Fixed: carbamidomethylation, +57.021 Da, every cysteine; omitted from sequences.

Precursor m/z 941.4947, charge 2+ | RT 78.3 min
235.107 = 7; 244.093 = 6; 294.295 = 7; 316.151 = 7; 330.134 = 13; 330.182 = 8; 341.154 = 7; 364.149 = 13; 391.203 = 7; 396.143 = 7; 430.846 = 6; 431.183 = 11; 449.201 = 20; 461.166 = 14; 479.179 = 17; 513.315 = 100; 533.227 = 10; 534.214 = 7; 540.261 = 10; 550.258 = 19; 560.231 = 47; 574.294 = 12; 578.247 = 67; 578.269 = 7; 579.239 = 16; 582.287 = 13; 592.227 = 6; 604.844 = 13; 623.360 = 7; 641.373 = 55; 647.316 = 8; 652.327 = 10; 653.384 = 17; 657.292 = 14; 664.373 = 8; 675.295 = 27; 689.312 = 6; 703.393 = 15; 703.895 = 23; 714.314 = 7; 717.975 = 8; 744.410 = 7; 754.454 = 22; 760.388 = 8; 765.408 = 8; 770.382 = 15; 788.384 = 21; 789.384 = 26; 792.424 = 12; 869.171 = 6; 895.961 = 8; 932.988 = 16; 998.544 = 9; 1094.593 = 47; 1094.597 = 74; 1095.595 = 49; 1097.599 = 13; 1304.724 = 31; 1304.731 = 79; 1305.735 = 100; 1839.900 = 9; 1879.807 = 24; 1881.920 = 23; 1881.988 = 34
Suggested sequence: VDDFTPLPNEIQPIQR
Reliability: 0.99
Not ruled out: none
Precursor error: +6.2 ppm; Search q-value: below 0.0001; Precursor neutral mass: 1880.975 Da; Residues whose order the peaks leave open: V1-D3, P8-E10, P13-R16
Peak labels: int NE 244.093, b3 330.134, int DFT 364.149, int DDFT 479.179, y4 513.315, b5-H2O 560.231, b5 578.247, int PNEIQ 582.287, y5 641.373, b6-H2O 657.292, b6 675.295, y12(2+) 703.393, y12(2+) isotope 703.895, y6 754.454, a7 760.388, b7 788.384, y9 1094.597, y9 isotope 1095.595, y11 1304.731, y11 isotope 1305.735

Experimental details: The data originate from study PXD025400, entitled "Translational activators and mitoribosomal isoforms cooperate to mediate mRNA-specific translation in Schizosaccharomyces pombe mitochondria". Sample organism: Schizosaccharomyces pombe 927. The study identifies translational activators (Cbp7, Cbp8) and partners controlling Cytb and Cox1 synthesis in fission yeast mitochondria. cMyc-tagged Cbp7, Mrh5 and Ppr4 were immunoprecipitated from mitochondrial extracts, with an untagged wild type as control, and co-purifying proteins were identified by LC-MS/MS. Sample conditions: material: mitochondria; extract: anti-cMyc immunoprecipitate. Digestion enzyme: trypsin. Instrument | timsTOF Pro.